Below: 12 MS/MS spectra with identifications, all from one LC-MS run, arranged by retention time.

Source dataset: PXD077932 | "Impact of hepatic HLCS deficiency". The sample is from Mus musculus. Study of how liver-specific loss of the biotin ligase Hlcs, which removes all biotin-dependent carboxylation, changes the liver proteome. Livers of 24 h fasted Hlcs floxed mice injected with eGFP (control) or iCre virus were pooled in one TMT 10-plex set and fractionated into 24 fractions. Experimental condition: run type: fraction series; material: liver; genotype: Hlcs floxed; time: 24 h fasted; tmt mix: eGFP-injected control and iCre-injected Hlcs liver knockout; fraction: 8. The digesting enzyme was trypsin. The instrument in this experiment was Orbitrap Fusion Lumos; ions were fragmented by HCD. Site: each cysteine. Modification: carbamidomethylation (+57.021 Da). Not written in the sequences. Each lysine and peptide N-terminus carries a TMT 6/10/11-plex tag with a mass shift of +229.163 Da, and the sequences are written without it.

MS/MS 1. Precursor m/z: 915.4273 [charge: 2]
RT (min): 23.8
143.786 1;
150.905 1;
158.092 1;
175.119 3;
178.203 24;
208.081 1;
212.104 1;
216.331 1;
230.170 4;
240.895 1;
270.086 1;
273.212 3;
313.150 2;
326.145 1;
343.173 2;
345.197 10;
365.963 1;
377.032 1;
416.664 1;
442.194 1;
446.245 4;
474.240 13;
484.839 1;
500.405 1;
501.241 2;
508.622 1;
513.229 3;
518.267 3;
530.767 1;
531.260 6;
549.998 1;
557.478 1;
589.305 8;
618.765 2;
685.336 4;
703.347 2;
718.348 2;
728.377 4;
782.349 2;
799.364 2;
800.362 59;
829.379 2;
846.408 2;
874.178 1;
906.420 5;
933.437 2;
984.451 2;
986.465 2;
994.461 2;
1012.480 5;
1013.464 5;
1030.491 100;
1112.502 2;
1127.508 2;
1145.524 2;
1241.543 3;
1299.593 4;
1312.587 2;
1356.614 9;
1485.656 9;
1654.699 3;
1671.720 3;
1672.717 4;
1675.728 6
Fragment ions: y1-NH3+ = 158.092; y1+ = 175.119; int(GPG) = 212.104; tag ion = 230.170; int(PSQ) = 313.150; y3-NH3+ = 343.173; b1+ = 345.197; int(PSQE) = 442.194; a2+ = 446.245; b2+ = 474.240; y5-NH3+ = 501.241; int(PSQEA) = 513.229; y5+ = 518.267; b3+ = 531.260; y6+ = 589.305; b5+ = 685.336; y7+ = 718.348; b6-H2O+ = 782.349; b6+ = 800.362; y8-NH3+ = 829.379; y8+ = 846.408; precursor-H2O++ = 906.420; y9+ = 933.437; b8+ = 984.451; y10-H2O+ = 1012.480; y10-NH3+ = 1013.464; y10+ = 1030.491; b9+ = 1112.502; y11-H2O+ = 1127.508; y11+ = 1145.524; b10+ = 1241.543; y13+ = 1299.593; b11+ = 1312.587; y14+ = 1356.614; y15+ = 1485.656
Top candidate: DEGPGDPSQEAGTQGR - 99%

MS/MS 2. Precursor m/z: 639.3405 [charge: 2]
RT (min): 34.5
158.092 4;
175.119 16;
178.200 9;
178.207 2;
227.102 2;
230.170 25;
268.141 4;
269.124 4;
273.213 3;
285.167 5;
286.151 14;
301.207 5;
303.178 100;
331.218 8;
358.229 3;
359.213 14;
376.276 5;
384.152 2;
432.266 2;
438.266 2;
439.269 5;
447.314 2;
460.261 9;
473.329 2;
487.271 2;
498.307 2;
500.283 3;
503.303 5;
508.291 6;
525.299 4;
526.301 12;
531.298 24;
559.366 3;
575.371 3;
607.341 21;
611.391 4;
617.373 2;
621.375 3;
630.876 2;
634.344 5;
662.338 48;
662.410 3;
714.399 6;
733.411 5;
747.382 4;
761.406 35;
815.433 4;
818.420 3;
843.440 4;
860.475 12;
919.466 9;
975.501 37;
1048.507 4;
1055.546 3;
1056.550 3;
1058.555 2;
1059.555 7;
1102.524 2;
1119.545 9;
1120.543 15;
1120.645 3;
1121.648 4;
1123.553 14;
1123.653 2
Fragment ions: y1-NH3+ = 158.092; y1+ = 175.119; tag ion = 230.170; y2-H2O+ = 285.167; y2-NH3+ = 286.151; y2+ = 303.178; a1+ = 331.218; b1+ = 359.213; a2+ = 432.266; b2+ = 460.261; a3+ = 503.303; b3+ = 531.298; a4+ = 634.344; b4+ = 662.338; a5+ = 733.411; y6+ = 747.382; b5+ = 761.406; y7+ = 818.420; b6+ = 860.475; y8+ = 919.466; b7+ = 975.501
Top candidate: ETAMVVDQR - 99%

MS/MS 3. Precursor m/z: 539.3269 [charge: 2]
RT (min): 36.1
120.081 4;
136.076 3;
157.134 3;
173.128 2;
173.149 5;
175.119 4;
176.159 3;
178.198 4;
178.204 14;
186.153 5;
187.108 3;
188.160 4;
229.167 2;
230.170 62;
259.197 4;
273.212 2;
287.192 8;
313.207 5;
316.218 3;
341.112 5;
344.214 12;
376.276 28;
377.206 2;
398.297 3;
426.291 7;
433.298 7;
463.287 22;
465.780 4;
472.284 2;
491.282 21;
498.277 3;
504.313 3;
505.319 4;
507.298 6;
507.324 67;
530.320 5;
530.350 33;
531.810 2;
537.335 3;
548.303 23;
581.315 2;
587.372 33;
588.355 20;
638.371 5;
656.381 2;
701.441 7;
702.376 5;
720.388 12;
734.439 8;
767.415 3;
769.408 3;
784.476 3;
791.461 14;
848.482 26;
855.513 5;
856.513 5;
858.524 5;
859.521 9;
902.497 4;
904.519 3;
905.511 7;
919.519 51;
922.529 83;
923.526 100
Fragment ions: immonium F = 120.081; tag ion = 230.170; a1+ = 259.197; b1+ = 287.192; a2+ = 316.218; b2+ = 344.214; y1+ = 376.276; y2+ = 433.298; a3+ = 463.287; b3+ = 491.282; precursor-H2O++ = 530.320; y3+ = 530.350; b4+ = 548.303; y4+ = 587.372; b6+ = 702.376; y5+ = 734.439; y6+ = 791.461
Top candidate: GGFGPGK - 99%

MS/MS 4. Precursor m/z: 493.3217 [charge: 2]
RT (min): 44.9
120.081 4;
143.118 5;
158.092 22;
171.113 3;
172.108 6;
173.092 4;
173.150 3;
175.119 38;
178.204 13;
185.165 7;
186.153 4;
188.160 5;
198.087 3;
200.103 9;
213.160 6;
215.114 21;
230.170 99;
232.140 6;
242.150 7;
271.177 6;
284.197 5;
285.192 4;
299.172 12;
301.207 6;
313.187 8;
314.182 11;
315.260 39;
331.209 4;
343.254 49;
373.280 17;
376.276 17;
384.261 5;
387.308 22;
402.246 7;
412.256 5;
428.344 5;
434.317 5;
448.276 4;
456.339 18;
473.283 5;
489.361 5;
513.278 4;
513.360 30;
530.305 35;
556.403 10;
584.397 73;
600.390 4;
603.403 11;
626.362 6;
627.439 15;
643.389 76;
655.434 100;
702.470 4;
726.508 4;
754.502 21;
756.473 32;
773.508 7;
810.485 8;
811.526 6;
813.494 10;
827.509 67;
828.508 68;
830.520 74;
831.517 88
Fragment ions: int(IG-CO) = 143.118; y1-NH3+ = 158.092; int(IG) = 171.113; y1+ = 175.119; int(GAA) = 200.103; y2-NH3+ = 215.114; tag ion = 230.170; y2+ = 232.140; int(IGA) = 242.150; int(GAAV) = 299.172; int(IGAA) = 313.187; y3-NH3+ = 314.182; a1+ = 315.260; y3+ = 331.209; b1+ = 343.254; y4+ = 402.246; a2+ = 428.344; b2+ = 456.339; y5+ = 473.283; y6-NH3+ = 513.278; b3+ = 513.360; y6+ = 530.305; a4+ = 556.403; b4+ = 584.397; y7-NH3+ = 626.362; a5+ = 627.439; y7+ = 643.389; b5+ = 655.434; a6+ = 726.508; b6+ = 754.502; b7+ = 811.526
Top candidate: IIGAAVGR - 99%

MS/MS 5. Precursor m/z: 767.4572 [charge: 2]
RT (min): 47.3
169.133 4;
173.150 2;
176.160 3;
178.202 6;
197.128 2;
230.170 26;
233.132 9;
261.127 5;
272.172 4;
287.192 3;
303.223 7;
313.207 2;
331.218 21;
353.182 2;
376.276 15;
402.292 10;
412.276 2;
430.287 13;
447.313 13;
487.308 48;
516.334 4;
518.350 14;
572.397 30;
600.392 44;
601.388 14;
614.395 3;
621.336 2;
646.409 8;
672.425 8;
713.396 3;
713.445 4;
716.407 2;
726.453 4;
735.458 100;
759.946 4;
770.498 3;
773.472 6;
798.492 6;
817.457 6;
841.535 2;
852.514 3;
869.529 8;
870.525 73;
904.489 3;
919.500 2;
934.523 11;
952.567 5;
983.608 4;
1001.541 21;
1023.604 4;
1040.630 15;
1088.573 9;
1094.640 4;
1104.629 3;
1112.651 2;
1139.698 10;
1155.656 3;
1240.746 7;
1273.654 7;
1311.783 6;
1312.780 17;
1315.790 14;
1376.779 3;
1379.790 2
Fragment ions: tag ion = 230.170; a1+ = 303.223; b1+ = 331.218; y1+ = 376.276; a2+ = 402.292; b2-H2O+ = 412.276; b2+ = 430.287; y2+ = 447.313; b3+ = 487.308; y3+ = 518.350; a4+ = 572.397; b4+ = 600.392; y4-CH4SO+ = 601.388; y5-CH4SO+ = 672.425; precursor-CH4SO++ = 735.458; a6+ = 770.498; y6-CH4SO+ = 773.472; b6+ = 798.492; a7+ = 841.535; b7+ = 869.529; y7-CH4SO+ = 870.525; y7+ = 934.523; b8-CH4SO+ = 952.567; y8-CH4SO+ = 983.608; b9-CH4SO+ = 1023.604; y9-CH4SO+ = 1040.630; b10-CH4SO+ = 1094.640; y9+ = 1104.629; y10-CH4SO+ = 1139.698
Top candidate: TVGLPTAM[+15.9949]AAK - 99%

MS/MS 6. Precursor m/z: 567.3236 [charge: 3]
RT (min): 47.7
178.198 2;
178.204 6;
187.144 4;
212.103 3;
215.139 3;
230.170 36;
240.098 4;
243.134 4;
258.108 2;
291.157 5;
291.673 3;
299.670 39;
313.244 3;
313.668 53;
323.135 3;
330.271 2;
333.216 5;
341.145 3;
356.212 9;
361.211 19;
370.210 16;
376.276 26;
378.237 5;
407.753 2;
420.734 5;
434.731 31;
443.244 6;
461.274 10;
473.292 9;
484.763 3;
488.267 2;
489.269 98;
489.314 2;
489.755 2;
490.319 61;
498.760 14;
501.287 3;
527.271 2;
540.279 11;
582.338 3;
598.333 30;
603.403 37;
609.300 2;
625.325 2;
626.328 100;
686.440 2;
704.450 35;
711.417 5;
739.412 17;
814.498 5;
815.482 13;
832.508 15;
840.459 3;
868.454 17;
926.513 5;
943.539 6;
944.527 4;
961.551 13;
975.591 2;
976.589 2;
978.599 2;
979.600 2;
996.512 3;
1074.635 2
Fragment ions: int(TL-CO) = 187.144; int(TL) = 215.139; tag ion = 230.170; int(EQ-H2O) = 240.098; int(LE) = 243.134; int(EQ) = 258.108; b3++ = 313.668; a1+ = 333.216; b1+ = 361.211; b4++ = 370.210; y1+ = 376.276; y5-H2O++ = 407.753; b5++ = 434.731; a2+ = 461.274; y2-NH3+ = 473.292; b2+ = 489.269; b6-H2O++ = 489.755; y2+ = 490.319; b6++ = 498.760; b7-H2O++ = 540.279; a3+ = 598.333; y3+ = 603.403; b3-NH3+ = 609.300; b3+ = 626.328; y4-H2O+ = 686.440; y4+ = 704.450; a4+ = 711.417; b4+ = 739.412; y5-H2O+ = 814.498; y5-NH3+ = 815.482; y5+ = 832.508; a5+ = 840.459; b5+ = 868.454; y6-H2O+ = 943.539; y6-NH3+ = 944.527; y6+ = 961.551; b6+ = 996.512; y7+ = 1074.635
Top candidate: MQHLEQTLNK - 99%

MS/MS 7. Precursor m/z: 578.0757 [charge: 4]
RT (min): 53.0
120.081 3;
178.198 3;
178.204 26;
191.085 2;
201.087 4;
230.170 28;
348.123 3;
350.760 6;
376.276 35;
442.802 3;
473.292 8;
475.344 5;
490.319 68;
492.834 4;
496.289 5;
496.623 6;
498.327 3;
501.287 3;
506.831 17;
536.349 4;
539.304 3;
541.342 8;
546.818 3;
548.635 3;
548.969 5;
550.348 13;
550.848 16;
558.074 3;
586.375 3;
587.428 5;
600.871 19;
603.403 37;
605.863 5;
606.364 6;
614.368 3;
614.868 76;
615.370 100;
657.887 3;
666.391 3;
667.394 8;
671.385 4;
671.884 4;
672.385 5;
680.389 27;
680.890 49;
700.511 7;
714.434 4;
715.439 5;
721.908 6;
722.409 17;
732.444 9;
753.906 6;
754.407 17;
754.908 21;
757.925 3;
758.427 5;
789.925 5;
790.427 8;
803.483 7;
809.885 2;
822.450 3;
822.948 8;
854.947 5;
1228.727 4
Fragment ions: int(AE) = 201.087; tag ion = 230.170; int(SEM) = 348.123; b2++ = 350.760; y1+ = 376.276; b4++ = 442.802; y2-NH3+ = 473.292; y2+ = 490.319; b5++ = 506.831; b6-H2O++ = 541.342; b6++ = 550.348; b6++ M+1 = 550.848; y3-NH3+ = 586.375; b1+ = 587.428; y3+ = 603.403; b7-H2O++ = 605.863; b7-H2O++ M+1 = 606.364; b7++ = 614.868; b7++ M+1 = 615.370; b8-H2O++ = 671.385; b8-H2O++ M+1 = 671.884; b8-H2O++ M+2 = 672.385; b8++ = 680.389; b2+ = 700.511; y4-H2O+ = 714.434; y4+ = 732.444; b9++ = 753.906; y5+ = 803.483; b7+ = 1228.727
Top candidate: KLPSQSEMM[+15.9949]AEINK - 95%

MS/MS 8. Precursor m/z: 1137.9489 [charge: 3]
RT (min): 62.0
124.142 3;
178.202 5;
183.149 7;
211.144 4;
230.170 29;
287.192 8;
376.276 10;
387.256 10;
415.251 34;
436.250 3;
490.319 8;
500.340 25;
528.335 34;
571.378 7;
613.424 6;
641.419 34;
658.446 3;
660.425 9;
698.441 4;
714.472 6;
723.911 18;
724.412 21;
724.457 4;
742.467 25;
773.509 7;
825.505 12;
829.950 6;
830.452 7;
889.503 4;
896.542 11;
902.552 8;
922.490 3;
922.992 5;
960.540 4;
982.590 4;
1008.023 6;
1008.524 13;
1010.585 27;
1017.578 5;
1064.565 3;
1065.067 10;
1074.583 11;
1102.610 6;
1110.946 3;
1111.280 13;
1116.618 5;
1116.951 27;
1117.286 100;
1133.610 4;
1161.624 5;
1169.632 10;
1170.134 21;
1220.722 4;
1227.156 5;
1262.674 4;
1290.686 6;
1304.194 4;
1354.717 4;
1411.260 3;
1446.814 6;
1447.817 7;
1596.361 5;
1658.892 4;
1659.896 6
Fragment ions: int(PI-CO) = 183.149; int(PI) = 211.144; tag ion = 230.170; b1+ = 287.192; y1+ = 376.276; y5++ = 387.256; b2+ = 415.251; y2+ = 490.319; a3+ = 500.340; b3+ = 528.335; a4+ = 613.424; b4+ = 641.419; y4+ = 660.425; a5+ = 714.472; y11++ = 723.911; y11++ M+1 = 724.412; b5-H2O+ = 724.457; b5+ = 742.467; y5+ = 773.509; b6-CH4SO+ = 825.505; y13++ = 829.950; y13++ M+1 = 830.452; b6+ = 889.503; b7-CH4SO+ = 896.542; y6+ = 902.552; y16++ = 922.490; y16++ M+1 = 922.992; b7+ = 960.540; y18++ = 1008.023; y18++ M+1 = 1008.524; b8-CH4SO+ = 1010.585; y7+ = 1017.578; y19++ = 1064.565; b8+ = 1074.583; precursor-CH4SO+++ = 1116.618; y21++ = 1169.632; y21++ M+1 = 1170.134; b10-CH4SO+ = 1220.722; y11+ = 1446.814; y11+ M+1 = 1447.817; y13+ = 1658.892; y13+ M+1 = 1659.896
Top candidate: GQILTM[+15.9949]ANPIIGNGGAPDTTARDELGLNK - 99%

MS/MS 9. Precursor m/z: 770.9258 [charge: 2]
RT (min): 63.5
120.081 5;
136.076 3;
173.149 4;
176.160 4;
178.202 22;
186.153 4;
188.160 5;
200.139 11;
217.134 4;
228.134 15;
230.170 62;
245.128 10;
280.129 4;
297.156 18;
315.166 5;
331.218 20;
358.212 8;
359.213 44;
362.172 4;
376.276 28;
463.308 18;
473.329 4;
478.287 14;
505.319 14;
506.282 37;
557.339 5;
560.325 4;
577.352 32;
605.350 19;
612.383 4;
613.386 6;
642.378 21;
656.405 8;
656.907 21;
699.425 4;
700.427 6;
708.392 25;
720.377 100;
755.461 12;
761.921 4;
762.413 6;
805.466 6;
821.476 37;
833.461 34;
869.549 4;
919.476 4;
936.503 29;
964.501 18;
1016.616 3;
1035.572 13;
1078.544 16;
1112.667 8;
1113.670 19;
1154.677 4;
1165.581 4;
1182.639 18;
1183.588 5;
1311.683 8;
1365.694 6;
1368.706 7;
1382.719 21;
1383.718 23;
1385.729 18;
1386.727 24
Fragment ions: immonium F = 120.081; tag ion = 230.170; a1+ = 331.218; b1+ = 359.213; int(FVD) = 362.172; y1+ = 376.276; y2+ = 463.308; a2+ = 478.287; b2+ = 506.282; y3-NH3+ = 560.325; y3+ = 577.352; b3+ = 605.350; y4+ = 708.392; b4+ = 720.377; precursor-H2O++ = 761.921; precursor-NH3++ = 762.413; a5+ = 805.466; y5+ = 821.476; b5+ = 833.461; y6-NH3+ = 919.476; y6+ = 936.503; b6+ = 964.501; y7+ = 1035.572; b7+ = 1078.544; b8+ = 1165.581; y8+ = 1182.639
Top candidate: EFVDLMNSK - 99%

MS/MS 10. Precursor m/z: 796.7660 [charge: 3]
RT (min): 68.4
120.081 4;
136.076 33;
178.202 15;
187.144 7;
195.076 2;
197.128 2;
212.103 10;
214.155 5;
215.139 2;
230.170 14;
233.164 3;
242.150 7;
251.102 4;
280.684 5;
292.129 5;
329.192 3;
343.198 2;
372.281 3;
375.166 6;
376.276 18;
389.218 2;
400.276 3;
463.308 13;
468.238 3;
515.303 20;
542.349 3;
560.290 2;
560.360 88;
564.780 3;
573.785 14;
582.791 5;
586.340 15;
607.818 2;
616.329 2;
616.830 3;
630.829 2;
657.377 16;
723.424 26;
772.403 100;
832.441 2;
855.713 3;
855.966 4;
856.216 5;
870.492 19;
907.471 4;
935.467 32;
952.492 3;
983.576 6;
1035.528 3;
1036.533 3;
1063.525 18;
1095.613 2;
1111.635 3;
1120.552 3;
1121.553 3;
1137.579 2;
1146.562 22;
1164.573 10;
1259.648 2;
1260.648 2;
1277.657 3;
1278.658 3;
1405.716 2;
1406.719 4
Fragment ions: immonium F = 120.081; immonium Y = 136.076; int(TI-CO) = 187.144; int(TI-H2O) = 197.128; int(IQ-CO) = 214.155; int(TI) = 215.139; tag ion = 230.170; int(IQ) = 242.150; y3++ = 280.684; int(YQ) = 292.129; int(QTI) = 343.198; a2+ = 372.281; y1+ = 376.276; int(QIF) = 389.218; b2+ = 400.276; y2+ = 463.308; b3+ = 515.303; y3-H2O+ = 542.349; y3+ = 560.360; b4+ = 586.340; b5+ = 657.377; y4+ = 723.424; b6+ = 772.403; y5+ = 870.492; a7+ = 907.471; b7+ = 935.467; y6+ = 983.576; a8+ = 1035.528; a8+ M+1 = 1036.533; b8+ = 1063.525; y7+ = 1111.635; b9-H2O+ = 1146.562; b9+ = 1164.573; b10-H2O+ = 1259.648; b10-H2O+ M+1 = 1260.648; b10+ = 1277.657; b10+ M+1 = 1278.658; b11+ = 1405.716; b11+ M+1 = 1406.719
Top candidate: GIDAADYQTIQIFYPSK - 99%

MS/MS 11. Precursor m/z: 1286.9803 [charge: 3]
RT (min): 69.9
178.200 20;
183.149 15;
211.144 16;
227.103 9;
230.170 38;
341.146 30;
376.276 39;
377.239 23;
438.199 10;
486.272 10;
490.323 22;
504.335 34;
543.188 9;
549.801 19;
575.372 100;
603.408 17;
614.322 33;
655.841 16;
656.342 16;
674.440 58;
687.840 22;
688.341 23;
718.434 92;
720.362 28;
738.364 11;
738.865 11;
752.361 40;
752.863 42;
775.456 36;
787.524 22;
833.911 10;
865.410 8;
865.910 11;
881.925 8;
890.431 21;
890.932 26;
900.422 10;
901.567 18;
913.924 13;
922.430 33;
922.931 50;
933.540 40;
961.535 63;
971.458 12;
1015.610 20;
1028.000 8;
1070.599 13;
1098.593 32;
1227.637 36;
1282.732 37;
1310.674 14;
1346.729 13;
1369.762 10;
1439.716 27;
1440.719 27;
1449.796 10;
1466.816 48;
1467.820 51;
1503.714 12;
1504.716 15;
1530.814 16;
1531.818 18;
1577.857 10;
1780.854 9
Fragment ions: int(PL-CO) = 183.149; int(PL) = 211.144; int(EP) = 227.103; tag ion = 230.170; int(PEN) = 341.146; y1+ = 376.276; b1+ = 377.239; int(PENP) = 438.199; int(PLFQ) = 486.272; b2+ = 490.323; y2+ = 504.335; int(HEM[+15.9949]E) = 543.188; b7++ = 549.801; y3+ = 575.372; b3+ = 603.408; b8++ = 614.322; y4+ = 674.440; b9++ = 687.840; b9++ M+1 = 688.341; b4+ = 718.434; b10++ = 752.361; b10++ M+1 = 752.863; b5+ = 775.456; y5+ = 787.524; b12++ = 865.410; b12++ M+1 = 865.910; y6+ = 901.567; b13-NH3++ = 913.924; b13++ = 922.430; b13++ M+1 = 922.931; a6+ = 933.540; b6+ = 961.535; y7+ = 1015.610; a7+ = 1070.599; b7+ = 1098.593; b8+ = 1227.637; y10-CH4SO+ = 1282.732; b9-CH4SO+ = 1310.674; y10+ = 1346.729; y11-CH4SO+ = 1369.762; b10-CH4SO+ = 1439.716; b10-CH4SO+ M+1 = 1440.719; y12-CH4SO+ = 1466.816; y12-CH4SO+ M+1 = 1467.820; b10+ = 1503.714; b10+ M+1 = 1504.716; y12+ = 1530.814; y12+ M+1 = 1531.818
Top candidate: FILDGWHEM[+15.9949]EPENPLFQPSPSM[+15.9949]NNLVAQK - 99%

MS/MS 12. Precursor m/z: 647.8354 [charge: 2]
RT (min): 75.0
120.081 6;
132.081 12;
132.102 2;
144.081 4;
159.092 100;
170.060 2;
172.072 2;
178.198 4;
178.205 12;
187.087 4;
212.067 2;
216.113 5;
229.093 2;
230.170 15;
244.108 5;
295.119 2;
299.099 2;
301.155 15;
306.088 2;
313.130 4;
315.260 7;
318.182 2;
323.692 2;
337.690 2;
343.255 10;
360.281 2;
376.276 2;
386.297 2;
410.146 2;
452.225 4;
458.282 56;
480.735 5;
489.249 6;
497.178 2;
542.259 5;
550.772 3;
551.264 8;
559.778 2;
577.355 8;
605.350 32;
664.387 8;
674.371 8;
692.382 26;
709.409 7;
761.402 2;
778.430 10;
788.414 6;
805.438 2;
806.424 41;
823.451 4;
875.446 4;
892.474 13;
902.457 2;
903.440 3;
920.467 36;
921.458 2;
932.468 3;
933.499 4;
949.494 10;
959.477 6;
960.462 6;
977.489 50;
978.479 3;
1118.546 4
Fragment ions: immonium F = 120.081; y1+ = 132.102; immonium W = 159.092; int(NG) = 172.072; int(GW-CO) = 216.113; int(NN) = 229.093; tag ion = 230.170; int(GW) = 244.108; a1+ = 315.260; y2+ = 318.182; b1+ = 343.255; b2+ = 458.282; y4+ = 489.249; a3+ = 577.355; b3+ = 605.350; a4+ = 664.387; b4-H2O+ = 674.371; b4+ = 692.382; a5+ = 778.430; b5-H2O+ = 788.414; b5+ = 806.424; a6+ = 892.474; b6-H2O+ = 902.457; b6-NH3+ = 903.440; b6+ = 920.467; a7+ = 949.494; b7-H2O+ = 959.477; b7-NH3+ = 960.462; b7+ = 977.489
Top candidate: LDFSNNGWL - 99%